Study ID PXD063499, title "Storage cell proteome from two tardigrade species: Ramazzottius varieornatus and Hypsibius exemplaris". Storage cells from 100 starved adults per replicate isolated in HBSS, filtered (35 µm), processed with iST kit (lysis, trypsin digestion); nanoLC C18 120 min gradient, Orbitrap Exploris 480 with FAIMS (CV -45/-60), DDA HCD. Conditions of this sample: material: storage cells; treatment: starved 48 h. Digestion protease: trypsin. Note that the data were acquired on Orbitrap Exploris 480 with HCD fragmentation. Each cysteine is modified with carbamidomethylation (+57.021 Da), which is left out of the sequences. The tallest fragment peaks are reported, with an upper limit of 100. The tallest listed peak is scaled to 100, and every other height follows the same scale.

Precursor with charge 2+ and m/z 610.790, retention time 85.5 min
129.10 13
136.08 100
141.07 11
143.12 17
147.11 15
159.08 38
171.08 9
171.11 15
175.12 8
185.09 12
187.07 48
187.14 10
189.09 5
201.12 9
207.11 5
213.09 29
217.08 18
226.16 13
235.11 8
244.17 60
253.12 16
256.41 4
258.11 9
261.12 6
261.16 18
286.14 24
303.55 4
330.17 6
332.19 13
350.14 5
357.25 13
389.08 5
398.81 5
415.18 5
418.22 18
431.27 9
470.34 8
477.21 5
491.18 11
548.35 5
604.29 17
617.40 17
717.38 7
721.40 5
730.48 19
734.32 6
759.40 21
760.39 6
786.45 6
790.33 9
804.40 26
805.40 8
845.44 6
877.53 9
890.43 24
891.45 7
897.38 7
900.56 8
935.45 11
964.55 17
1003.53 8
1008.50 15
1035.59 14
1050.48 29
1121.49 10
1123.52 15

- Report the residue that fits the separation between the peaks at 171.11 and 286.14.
  The spacing comes out at 115.03. That corresponds to aspartate (D), residue mass 115.03.

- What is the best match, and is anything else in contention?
  VADMSLADWGR (confidence 0.99)

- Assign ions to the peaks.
  - 1050.48: y(9)+
- 804.40: y(7)+
- 286.14: b(3)+
- 418.22: y(3)+
- 143.12: a(2)+
- 604.29: y(5)+
- 171.11: b(2)+
- 935.45: y(8)+
- 1121.49: y(10)+
- 175.12: y(1)+
- 717.38: y(6)+
Likely interfering peptide: GEASM(ox)IFLLPK/2 at m/z 611.33, with y(1)+ 147.11, b(2)+ 187.07, y(2)+ 244.17, b(3)+ 258.11, y(3)+ 357.25, y(4)+ 470.34, y(5)+ 617.40, y(7)+ 877.53, y(8)+ 964.55